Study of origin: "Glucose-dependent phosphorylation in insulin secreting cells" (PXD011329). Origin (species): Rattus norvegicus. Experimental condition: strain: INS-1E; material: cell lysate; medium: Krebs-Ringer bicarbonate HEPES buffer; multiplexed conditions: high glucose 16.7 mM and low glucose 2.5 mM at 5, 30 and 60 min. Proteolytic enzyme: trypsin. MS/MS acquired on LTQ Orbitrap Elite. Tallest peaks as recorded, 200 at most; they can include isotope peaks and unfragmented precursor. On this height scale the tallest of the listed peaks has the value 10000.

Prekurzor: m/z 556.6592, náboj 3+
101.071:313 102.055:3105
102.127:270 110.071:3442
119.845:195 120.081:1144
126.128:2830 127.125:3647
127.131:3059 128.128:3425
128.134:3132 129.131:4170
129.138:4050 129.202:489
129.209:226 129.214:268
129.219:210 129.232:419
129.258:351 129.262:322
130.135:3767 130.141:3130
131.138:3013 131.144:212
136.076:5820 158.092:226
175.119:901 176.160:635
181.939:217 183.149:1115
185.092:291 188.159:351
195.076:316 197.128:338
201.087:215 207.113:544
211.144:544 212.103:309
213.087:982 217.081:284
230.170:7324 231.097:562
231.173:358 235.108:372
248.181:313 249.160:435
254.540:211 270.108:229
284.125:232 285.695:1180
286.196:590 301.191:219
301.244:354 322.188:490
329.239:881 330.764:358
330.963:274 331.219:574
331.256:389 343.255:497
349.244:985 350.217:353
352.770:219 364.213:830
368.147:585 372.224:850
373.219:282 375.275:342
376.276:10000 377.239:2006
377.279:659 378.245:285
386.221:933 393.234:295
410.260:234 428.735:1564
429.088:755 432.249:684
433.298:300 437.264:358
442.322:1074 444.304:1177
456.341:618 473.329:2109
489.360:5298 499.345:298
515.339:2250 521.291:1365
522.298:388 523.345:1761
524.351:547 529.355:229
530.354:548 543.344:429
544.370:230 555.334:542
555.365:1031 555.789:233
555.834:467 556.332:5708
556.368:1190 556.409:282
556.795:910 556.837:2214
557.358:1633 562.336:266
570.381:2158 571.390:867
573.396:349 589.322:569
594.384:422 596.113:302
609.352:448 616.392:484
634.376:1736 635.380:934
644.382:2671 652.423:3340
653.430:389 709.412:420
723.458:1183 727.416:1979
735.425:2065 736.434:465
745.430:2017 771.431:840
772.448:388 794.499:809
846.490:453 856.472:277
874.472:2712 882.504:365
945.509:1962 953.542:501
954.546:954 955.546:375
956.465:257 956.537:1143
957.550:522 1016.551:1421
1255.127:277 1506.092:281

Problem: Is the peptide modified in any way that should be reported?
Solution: Yes, the following: a TMT 6/10/11-plex tag on the N-terminus and a TMT 6/10/11-plex tag on K11.

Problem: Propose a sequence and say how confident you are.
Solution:
* (tmt)-TIAETEAAYLK(tmt), 99%

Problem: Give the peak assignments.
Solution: y1 at 376.276, tag ion at 230.170, imm Y at 136.076, y2 at 489.360, reporter ion at 129.131, reporter ion at 129.138, reporter ion at 130.135, reporter ion at 127.125, reporter ion at 128.128, y3 at 652.423, reporter ion at 128.134, reporter ion at 130.141, imm E at 102.055, reporter ion at 127.131, reporter ion at 131.138, reporter ion at 126.128, b6 at 874.472, b4 at 644.382, b3 at 515.339, b5 at 745.430, b5-H2O at 727.416, b7 at 945.509, b8 at 1016.551, y4 at 723.458, b2 at 444.304, ET-H2O internal at 213.087, y5 at 794.499, y1 iso1 at 377.279, b1 at 331.219, ET internal at 231.097, AY-CO internal at 207.113, y3 iso1 at 653.430, AY internal at 235.108, tag ion iso1 at 231.173, AE internal at 201.087, reporter ion at 131.144

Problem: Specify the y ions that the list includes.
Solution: y1, y2, y3, y4 and y5.

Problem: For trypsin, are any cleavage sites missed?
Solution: No site was missed.

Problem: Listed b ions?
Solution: b1, b2, b3, b4, b5, b6, b7 and b8.